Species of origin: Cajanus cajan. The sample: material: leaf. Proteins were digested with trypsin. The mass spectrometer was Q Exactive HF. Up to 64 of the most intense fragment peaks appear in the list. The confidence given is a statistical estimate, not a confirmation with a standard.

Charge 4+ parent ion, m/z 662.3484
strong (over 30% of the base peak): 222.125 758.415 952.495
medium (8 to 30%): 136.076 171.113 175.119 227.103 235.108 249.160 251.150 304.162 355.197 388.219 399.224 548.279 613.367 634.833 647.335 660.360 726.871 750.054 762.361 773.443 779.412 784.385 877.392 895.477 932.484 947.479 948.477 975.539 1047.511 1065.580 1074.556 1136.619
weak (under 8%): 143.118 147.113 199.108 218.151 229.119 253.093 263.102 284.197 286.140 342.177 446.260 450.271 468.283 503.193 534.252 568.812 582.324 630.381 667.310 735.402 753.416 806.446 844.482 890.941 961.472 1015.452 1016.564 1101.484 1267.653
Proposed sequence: LGLDPEKINVN[Deamidated]GGAMAIGHPLGSTGAR - firm, 98%
Formula: C113H188N34O37S; Theoretical neutral mass: 2645.3595 Da; Precursor error: +1.9 ppm; Explained intensity: 50%; Protein match: acetyl-CoA C-acyltransferase (KK1_027377, A0A151S7N8); Position in protein: 372-398; Taxon: Cajanus cajan; Order not shown by the fragments: L1-G2, P5-K7, N9-V10, G12-A14, P20-L21, G22-A26
Identified fragments: 175.119 = y1; 548.279 = y6; 758.415 = y8; 895.477 = y9; 952.495 = y10; 1065.580 = y11; 1136.619 = y12; 568.812 = y12 2+; 1267.653 = y13; 726.871 = y16 2+; 784.385 = y17 2+; 890.941 = y19 2+; 947.479 = y20 2+; 750.054 = y23 3+; 171.113 = b2; 284.197 = b3; 399.224 = b4; 753.416 = b7; 735.402 = b7-H2O; 143.118 = a2; 199.108 = internal PE-CO; 227.103 = internal PE; 229.119 = internal LD; 286.140 = internal GLD; 355.197 = internal PEK; 468.283 = internal PEKI; 582.324 = internal PEKIN